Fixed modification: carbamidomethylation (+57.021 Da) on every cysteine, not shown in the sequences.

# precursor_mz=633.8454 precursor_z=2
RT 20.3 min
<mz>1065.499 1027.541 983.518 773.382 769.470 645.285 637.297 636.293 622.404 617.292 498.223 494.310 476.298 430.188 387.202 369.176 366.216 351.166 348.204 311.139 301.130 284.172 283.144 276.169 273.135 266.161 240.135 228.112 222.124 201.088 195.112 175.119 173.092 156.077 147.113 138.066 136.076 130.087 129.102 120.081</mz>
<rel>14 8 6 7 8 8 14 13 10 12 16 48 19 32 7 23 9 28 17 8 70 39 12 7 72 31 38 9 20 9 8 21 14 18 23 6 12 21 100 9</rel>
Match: [-17.0265]-QKEEFKPIHK - 99%
Elemental formula: C59H91N15O16
Mass error: -0.5 ppm
Share of listed intensity explained: 57%
Backbone bonds with an ion: 7 of 9
Organism: Proteus mirabilis
Order not shown by the fragments: Q1-K2, P7-I8
Marked peaks:
120.081,F immonium
129.102,y1-H2O
130.087,y1-NH3
147.113,y1
222.124,b2-H2O
240.135,b2
266.161,y2-H2O
284.172,y2
348.204,int PIH
351.166,b3-H2O
369.176,b3
476.298,y4-H2O
494.310,y4
498.223,b4
617.292,a5
622.404,y5
645.285,b5
769.470,y6
773.382,b6
983.518,b8

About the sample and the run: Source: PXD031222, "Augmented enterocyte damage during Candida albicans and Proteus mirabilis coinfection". Species in the dataset: Candida albicans and Proteus mirabilis HI4320. The sample: strain: HI4320; medium: KBM cell culture medium; treatment: none (unconditioned medium); time: 5 h. Protease for the digest: trypsin. MS used: Q Exactive HF.